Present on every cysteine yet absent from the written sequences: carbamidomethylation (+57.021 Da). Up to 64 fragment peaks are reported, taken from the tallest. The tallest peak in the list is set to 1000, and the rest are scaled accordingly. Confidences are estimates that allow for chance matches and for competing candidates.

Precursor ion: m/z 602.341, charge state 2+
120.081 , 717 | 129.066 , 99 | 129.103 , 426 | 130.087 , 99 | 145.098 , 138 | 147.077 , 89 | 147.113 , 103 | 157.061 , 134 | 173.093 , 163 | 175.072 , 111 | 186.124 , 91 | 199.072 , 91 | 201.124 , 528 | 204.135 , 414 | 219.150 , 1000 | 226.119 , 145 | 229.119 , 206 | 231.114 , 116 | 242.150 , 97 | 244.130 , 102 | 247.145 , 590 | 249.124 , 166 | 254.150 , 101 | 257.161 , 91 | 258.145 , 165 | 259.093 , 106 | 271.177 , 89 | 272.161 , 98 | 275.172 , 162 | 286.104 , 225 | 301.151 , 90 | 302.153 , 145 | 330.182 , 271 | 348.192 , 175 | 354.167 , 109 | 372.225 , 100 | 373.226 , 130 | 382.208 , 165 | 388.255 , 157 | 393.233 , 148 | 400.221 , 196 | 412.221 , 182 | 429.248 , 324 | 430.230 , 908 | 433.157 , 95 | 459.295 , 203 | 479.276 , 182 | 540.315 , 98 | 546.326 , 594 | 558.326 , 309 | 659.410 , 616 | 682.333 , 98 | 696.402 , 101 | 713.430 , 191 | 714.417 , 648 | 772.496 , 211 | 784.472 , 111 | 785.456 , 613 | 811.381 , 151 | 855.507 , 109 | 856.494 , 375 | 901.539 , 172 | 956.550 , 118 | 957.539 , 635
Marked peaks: y_1 at 147.113, y_2 at 204.135, y_4 at 430.230, y_5 at 558.326, y_7 at 714.417, y_8 at 785.456, y_8(2+) at 393.233, y_9 at 856.494, y_10 at 957.539, y_10(2+) at 479.276, b_2 at 247.145, b_3 at 348.192, y_1-H2O at 129.103, y_1-NH3 at 130.087, y_2-H2O at 186.124, y_4-H2O at 412.221, b_3-H2O at 330.182, a_2 at 219.150, internal AG at 129.066, internal TA-CO at 145.098, internal TA at 173.093, internal TAA-H2O at 226.119, internal FT-H2O at 231.114, internal TAA at 244.130, internal FT at 249.124, internal TAAG at 301.151, immonium F at 120.081
First choice: VFTAAGVKPQ[+0.9840]GK, 99%
PTMs: deamidation on Q10
Monoisotopic mass: 1202.6659 Da
Intensity explained: 58%
Bonds covered: 8 of 11
Protein: Bifunctional polynucleotide phosphatase/kinase (PNKP, Q96T60)
Taxon: Homo sapiens
Observed mass: 1202.667 Da
Order not shown by the fragments: V1-F2, G6-V7, P9-Q10

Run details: The origin of the sample is Homo sapiens. Fragmentation mode: HCD.